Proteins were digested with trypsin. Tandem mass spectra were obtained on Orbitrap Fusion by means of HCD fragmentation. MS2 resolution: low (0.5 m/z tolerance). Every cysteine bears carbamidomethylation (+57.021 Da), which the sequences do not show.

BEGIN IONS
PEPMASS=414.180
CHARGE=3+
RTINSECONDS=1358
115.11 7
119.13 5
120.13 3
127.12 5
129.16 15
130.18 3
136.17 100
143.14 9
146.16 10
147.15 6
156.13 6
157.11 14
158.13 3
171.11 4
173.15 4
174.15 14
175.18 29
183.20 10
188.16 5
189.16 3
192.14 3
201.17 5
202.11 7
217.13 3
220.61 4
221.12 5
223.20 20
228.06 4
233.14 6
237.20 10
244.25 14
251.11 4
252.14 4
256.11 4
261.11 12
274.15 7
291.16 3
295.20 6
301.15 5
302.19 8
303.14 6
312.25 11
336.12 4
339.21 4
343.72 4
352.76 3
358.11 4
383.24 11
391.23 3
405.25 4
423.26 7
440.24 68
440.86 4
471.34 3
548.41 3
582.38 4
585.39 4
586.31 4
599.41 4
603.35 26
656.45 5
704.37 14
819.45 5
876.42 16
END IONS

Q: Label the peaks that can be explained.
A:
136.17: imm Y
157.11: y1-H2O
174.15: a2
175.18: y1
183.20: b3^2+ or y3-H2O^2+
202.11: b2
295.20: y2-NH3
302.19: y5^2+
312.25: y2
352.76: y6^2+
383.24: y3
423.26: y4-NH3
440.24: y4
603.35: y5
704.37: y6
819.45: y7
876.42: y8

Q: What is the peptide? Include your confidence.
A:
- NSYGDTYGAHR	confident, 99%

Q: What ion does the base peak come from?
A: The ion observed at m/z 136.17 is imm Y. It represents the immonium ion of tyrosine.